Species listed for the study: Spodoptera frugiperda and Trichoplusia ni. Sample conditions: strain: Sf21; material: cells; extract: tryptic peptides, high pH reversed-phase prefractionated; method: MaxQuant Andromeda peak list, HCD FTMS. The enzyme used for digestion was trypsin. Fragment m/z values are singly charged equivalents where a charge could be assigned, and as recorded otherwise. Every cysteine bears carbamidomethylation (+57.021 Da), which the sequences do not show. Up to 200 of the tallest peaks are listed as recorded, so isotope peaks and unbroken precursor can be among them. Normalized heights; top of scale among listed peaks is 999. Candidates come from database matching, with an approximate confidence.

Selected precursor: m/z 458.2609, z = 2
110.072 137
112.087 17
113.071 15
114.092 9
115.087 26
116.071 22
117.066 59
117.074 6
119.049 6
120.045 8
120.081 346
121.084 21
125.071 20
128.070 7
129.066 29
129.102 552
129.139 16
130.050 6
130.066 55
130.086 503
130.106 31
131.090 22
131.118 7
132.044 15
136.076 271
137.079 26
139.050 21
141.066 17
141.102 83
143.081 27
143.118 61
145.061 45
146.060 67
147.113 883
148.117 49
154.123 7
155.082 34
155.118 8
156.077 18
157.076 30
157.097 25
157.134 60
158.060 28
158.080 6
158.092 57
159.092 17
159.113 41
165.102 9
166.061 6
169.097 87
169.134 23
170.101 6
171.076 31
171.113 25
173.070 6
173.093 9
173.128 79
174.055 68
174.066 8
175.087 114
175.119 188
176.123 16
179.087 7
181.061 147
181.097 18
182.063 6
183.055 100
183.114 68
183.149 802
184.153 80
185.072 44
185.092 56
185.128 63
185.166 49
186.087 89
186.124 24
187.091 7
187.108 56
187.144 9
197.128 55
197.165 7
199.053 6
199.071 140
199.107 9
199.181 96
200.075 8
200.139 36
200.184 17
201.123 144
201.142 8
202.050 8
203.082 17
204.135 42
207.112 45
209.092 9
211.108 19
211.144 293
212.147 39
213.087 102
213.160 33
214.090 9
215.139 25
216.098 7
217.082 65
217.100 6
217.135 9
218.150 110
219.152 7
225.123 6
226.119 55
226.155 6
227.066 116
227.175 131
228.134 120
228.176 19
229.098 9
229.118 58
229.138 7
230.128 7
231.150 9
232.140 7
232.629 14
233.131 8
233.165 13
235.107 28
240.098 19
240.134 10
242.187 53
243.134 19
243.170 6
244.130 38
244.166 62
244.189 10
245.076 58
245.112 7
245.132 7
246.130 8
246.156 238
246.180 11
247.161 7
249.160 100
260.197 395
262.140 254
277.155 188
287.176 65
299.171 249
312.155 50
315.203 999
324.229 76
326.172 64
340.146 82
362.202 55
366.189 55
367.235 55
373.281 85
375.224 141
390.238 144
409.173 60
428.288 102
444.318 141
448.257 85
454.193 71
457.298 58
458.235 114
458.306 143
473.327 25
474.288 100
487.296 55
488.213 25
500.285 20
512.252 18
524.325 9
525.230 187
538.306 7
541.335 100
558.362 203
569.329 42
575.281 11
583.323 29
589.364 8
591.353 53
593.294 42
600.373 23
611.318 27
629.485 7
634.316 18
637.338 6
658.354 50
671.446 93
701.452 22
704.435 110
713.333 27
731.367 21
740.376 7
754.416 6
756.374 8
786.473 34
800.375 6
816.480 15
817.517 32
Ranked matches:
1. EDLNAILK (confidence 0.99)
Modifications: none; Precursor mass error: -0.1 ppm; Matched intensity: 28%; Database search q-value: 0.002
Interpreted peaks:
ion	m/z
y_1-18	129.102
y_1-17	130.086
y_1-17 iso1	131.090
y_1	147.113
y_1 iso1	148.117
a_2	217.082
b_2-18	227.066
y_2-18	242.187
y_2-17	243.170
b_2	245.076
y_2	260.197
int LNA	299.171
y_3	373.281
y_4	444.318
b_4-18	454.193
b_5-18	525.230
y_5-17	541.335
y_5	558.362
y_6	671.446
y_7	786.473